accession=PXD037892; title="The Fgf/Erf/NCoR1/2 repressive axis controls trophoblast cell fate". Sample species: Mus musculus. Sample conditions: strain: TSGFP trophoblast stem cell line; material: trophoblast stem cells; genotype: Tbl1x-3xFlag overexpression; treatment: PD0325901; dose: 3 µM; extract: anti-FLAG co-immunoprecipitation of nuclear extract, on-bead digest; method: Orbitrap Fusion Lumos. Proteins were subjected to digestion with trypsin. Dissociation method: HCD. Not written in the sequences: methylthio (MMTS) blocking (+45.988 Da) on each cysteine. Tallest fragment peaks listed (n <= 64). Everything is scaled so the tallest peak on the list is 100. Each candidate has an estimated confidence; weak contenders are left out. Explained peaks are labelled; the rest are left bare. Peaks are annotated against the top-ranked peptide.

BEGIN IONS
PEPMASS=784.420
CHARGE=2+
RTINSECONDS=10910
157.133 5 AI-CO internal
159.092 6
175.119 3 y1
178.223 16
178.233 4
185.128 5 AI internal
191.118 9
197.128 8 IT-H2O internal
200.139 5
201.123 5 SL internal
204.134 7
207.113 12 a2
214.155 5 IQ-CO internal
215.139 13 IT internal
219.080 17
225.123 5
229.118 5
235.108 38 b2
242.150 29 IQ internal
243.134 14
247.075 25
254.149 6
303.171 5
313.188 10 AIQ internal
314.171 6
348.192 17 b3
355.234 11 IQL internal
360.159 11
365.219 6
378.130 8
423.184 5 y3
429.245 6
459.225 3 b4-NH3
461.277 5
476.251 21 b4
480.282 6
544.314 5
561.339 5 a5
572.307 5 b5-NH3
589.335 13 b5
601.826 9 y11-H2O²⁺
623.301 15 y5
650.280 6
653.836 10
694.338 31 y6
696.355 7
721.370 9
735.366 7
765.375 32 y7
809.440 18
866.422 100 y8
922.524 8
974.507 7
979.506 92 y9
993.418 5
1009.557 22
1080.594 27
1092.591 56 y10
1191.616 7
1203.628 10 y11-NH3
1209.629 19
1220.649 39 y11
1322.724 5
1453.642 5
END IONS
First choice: YAIQLITAASLVCR
Confidence in the match: 99%
Mods: only the fixed ones | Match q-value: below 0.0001 | Protein match: RuvB-like 2 (Ruvbl2, Q9WTM5) | Location: 401-414 | Precursor neutral mass: 1566.825 Da | Residues whose order the peaks leave open: Y1-A2, S10-L11, V12-C13
Probably co-isolated: DMLEASILDTYLGK, 2+, precursor 784.90. Ions: y2 204.134, b2 247.075, b3 360.159, y4 480.282, y6 696.355, y7 809.440, y8 922.524, y9 1009.557, y10 1080.594, y11 1209.629, y12 1322.724